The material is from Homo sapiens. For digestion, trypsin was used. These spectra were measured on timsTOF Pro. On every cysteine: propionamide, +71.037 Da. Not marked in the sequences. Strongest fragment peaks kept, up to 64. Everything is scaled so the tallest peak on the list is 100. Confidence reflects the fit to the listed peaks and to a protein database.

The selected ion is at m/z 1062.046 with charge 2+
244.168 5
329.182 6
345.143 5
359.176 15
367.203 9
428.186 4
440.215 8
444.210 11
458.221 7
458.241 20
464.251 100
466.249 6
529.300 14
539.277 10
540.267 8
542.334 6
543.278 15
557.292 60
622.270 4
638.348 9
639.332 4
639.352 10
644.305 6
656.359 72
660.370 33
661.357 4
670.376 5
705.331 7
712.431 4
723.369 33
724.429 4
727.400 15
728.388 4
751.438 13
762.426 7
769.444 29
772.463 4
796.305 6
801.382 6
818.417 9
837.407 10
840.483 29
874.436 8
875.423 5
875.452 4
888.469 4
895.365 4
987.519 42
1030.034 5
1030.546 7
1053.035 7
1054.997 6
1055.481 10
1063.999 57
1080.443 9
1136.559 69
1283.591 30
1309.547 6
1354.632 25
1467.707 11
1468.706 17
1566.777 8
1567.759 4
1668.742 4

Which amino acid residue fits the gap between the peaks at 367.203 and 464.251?
The gap comes to 97.048. The residue that fits is proline (P), residue mass 97.053.

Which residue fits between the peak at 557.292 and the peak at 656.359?
Taking the difference yields 99.067, in agreement with valine (V), residue mass 99.068.

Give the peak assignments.
367.203	y3
464.251	y4
660.370	y6
1136.559	y10
1283.591	y11
1354.632	y12
1467.707	y13
1566.777	y14
458.221	b4
557.292	b5
656.359	b6
769.444	b7
840.483	b8
987.519	b9
888.469	y16-H2O++
440.215	b4-H2O
539.277	b5-H2O
540.267	b5-NH3
638.348	b6-H2O
639.332	b6-NH3
751.438	b7-H2O
529.300	a5
1030.034	parent-CH4SO++
1053.035	parent-H2O++
329.182	int(TQV)
444.210	int(DTQV)
1468.706	y13 M+1

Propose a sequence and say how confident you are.
#1 LDTQVVLAM[Oxidation]PYDTPVPGYK, probability 99%

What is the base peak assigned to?
The peak at m/z 464.251 is y4: the last 4 residues (PGYK), charge 1+.